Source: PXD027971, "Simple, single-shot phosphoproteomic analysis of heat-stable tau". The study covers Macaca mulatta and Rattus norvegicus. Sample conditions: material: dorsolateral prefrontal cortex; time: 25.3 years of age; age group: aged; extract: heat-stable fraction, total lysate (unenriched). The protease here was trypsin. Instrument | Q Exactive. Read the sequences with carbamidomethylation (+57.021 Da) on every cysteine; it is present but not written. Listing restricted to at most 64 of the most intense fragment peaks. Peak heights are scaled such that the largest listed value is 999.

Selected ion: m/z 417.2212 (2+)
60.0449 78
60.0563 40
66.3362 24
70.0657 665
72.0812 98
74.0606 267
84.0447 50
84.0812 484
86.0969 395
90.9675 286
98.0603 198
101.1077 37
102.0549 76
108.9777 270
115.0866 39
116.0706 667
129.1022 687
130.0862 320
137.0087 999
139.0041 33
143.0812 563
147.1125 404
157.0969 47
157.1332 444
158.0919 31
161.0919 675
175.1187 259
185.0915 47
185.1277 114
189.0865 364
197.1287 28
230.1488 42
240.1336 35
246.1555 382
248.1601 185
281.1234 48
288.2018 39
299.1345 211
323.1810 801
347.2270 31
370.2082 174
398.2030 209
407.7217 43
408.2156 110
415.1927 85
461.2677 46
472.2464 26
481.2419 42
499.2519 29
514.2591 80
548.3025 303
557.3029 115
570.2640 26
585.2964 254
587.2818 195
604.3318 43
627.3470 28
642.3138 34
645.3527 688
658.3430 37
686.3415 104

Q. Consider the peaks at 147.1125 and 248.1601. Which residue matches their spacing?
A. The residue matching the gap of 101.0476 is threonine (T), residue mass 101.0477.

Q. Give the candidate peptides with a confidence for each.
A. STPSNVTK [0.99]

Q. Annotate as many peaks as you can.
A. y6(2+) 323.1810, y6 645.3527, y1-H2O 129.1022, a2 161.0919, imm(P) 70.0657, imm(K-NH3) 84.0812, y1 147.1125, b2 189.0865, y1-NH3 130.0862, y5 548.3025, imm(T) 74.0606, internal-PSN 299.1345, internal-PSNV 398.2030, y2 248.1601, precursor-H2O(2+) 408.2156, imm(V) 72.0812, a1 60.0449, internal-PSN-H2O 281.1234, y4 461.2677, y2-H2O 230.1488, imm(K) 101.1077, y3 347.2270, internal-PSNVT 499.2519, y6-H2O 627.3470

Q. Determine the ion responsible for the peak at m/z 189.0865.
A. m/z 189.0865 is b2: the first 2 residues (ST), charge 1+.